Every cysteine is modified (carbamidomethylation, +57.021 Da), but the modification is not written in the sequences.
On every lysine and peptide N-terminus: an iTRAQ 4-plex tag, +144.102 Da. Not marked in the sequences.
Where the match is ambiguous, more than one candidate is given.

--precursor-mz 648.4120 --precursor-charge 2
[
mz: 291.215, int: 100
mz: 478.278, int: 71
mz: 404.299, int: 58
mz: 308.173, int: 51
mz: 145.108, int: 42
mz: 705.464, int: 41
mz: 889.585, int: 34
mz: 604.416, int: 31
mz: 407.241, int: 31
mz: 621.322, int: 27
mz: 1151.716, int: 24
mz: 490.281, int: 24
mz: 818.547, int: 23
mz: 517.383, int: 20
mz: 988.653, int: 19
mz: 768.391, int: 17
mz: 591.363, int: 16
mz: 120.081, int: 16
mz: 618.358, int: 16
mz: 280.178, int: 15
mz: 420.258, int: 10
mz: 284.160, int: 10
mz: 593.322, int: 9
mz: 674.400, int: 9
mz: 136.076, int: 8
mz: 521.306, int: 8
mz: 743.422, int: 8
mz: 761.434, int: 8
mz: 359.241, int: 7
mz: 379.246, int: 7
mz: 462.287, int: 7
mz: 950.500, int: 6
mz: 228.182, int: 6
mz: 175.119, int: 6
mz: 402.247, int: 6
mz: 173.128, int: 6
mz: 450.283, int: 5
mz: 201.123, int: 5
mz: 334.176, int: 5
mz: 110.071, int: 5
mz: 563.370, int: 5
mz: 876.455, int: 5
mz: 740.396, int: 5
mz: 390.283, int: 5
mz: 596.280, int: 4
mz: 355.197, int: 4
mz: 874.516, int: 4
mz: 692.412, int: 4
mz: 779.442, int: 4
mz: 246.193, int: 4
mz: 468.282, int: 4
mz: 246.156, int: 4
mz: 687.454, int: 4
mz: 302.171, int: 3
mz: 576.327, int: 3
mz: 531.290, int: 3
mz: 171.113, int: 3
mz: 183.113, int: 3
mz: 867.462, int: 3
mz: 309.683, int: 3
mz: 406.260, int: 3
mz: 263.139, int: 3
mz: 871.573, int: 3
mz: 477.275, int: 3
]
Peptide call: YVALTSLLK
How sure: 0.99
Modified residues: only the fixed ones | Error: -0.7 ppm | Backbone bonds with an ion: 8 of 8 | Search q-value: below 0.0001 | Neutral mass: 1294.809 Da | Order not fixed by the main ion series: none
Ion assignments:
291.215  y1
478.278  b3
404.299  y2
308.173  b1
145.108  intact tag
705.464  y5
889.585  y7
604.416  y4
407.241  b2
818.547  y6
517.383  y3
988.653  y8
591.363  b4
280.178  a1
284.160  internal-LTS-18
674.400  b5-18
136.076  immonium Y
761.434  b6-18
379.246  a2
173.128  internal-SL-28
450.283  a3
201.123  internal-SL
563.370  a4
874.516  b7-18
692.412  b5
779.442  b6
687.454  y5-18
302.171  internal-LTS
171.113  internal-VA
183.113  internal-SL-18
871.573  y7-18

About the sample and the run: Sample: Mus musculus. Conditions of this sample: material: sperm; itraq mix: Cmtm4 knockout and wild type. Proteins were subjected to digestion with trypsin. Spectra from Q Exactive.